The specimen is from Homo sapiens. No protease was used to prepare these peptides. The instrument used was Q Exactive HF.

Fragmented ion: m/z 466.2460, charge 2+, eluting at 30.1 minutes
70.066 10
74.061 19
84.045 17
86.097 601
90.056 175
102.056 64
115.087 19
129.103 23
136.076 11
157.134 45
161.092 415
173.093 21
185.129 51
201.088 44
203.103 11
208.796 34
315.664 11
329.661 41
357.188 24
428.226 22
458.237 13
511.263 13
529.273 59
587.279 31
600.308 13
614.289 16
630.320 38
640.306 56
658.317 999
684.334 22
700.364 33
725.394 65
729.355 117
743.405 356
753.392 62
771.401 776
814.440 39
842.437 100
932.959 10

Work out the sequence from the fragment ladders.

The precursor ion (m/z 466.2460, charge 2+) has a neutral mass of 930.477 Da.

b ladder (N-terminus first), start = proton (1.007):
b2 201.088: +200.081 = a gap consistent with A + E, or C + P
b3 357.188: +156.100 = R
b4 428.226: +71.038 = A
b5 529.273: +101.047 = T
b6 658.317: +129.044 = E
b7 771.401: +113.084 = L/I
b8 842.437: +71.036 = A
Last b ion to whole peptide (MH+, less water): 71.04 = A

Partial sequence: [200.081]RATELAA. L is written for L/I.

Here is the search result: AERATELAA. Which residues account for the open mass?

200.081: AE, 200.080 by calculation
The peptide's calculated mass is 930.477 Da.

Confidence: 0.99
Peak labels: 90.056 -> y1 +A; 161.092 -> y2 +A; 201.088 -> b2 +AE; 357.188 -> b3 +R; 428.226 -> b4 +A; 529.273 -> b5 +T; 658.317 -> b6 +E; 329.661 -> b6++; 771.401 -> b7 +L; 842.437 -> b8 +A; 511.263 -> b5-H2O; 640.306 -> b6-H2O; 753.392 -> b7-H2O; 173.093 -> a2; 630.320 -> a6; 743.405 -> a7; 814.440 -> a8; 157.134 -> LA-CO internal; 185.129 -> LA internal; 458.237 -> ERAT internal; 74.061 -> imm(T); 84.045 -> imm(E-H2O); 86.097 -> imm(L/I); 102.056 -> imm(E)